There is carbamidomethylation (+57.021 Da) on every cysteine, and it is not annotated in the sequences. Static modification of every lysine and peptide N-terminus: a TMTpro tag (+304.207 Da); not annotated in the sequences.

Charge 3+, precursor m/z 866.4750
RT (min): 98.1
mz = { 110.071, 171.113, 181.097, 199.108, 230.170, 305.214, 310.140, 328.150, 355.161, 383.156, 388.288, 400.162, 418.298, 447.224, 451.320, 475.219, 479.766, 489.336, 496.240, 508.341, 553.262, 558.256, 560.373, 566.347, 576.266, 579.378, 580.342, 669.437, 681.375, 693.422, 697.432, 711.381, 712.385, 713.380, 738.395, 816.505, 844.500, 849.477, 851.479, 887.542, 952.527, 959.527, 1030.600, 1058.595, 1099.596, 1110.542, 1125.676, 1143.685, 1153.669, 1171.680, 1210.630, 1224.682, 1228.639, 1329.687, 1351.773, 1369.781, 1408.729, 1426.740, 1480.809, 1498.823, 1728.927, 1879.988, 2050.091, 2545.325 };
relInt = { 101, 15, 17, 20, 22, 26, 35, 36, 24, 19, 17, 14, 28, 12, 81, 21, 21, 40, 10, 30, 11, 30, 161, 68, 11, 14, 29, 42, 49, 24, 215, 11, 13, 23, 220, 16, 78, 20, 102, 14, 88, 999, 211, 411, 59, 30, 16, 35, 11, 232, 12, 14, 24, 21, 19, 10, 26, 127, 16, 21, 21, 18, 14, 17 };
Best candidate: IAAHFDVLPTEFTLGDDK - 0.99
Modified residues: only the fixed ones | Theoretical neutral mass: 2596.4034 Da | Error: -0.1 ppm | Intensity explained: 89% | Backbone bonds with an ion: 17 of 17 | Organism: Rattus norvegicus | Measured neutral mass: 2596.403 Da
Identified fragments: 451.320 -> y1+, 566.347 -> y2+, 681.375 -> y3+, 738.395 -> y4+, 851.479 -> y5+, 952.527 -> y6+, 1099.596 -> y7+, 1228.639 -> y8+, 1329.687 -> y9+, 1426.740 -> y10+, 418.298 -> b1+, 489.336 -> b2+, 560.373 -> b3+, 697.432 -> b4+, 844.500 -> b5+, 959.527 -> b6+, 1058.595 -> b7+, 1171.680 -> b8+, 1369.781 -> b10+, 1498.823 -> b11+, 1210.630 -> y8-H2O+, 1408.729 -> y10-H2O+, 1153.669 -> b8-H2O+, 1351.773 -> b10-H2O+, 1480.809 -> b11-H2O+, 1728.927 -> b13-H2O+, 669.437 -> a4+, 816.505 -> a5+, 1030.600 -> a7+, 1143.685 -> a8+, 171.113 -> int LG, 181.097 -> int PT-H2O, 199.108 -> int PT, 310.140 -> int PTE-H2O, 328.150 -> int PTE, 400.162 -> int HFD, 475.219 -> int PTEF, 576.266 -> int PTEFT, 110.071 -> H immonium, 305.214 -> tag ion

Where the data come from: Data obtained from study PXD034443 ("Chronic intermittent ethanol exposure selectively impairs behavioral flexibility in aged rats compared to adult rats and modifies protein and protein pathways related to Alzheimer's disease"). Species sampled: Rattus norvegicus. The sample: material: hippocampus; time: young adult (8 weeks old at start); tmt mix: ethanol gavage and water gavage rats; fraction: 4. Protease for the digest: trypsin. Spectra from Q Exactive HF.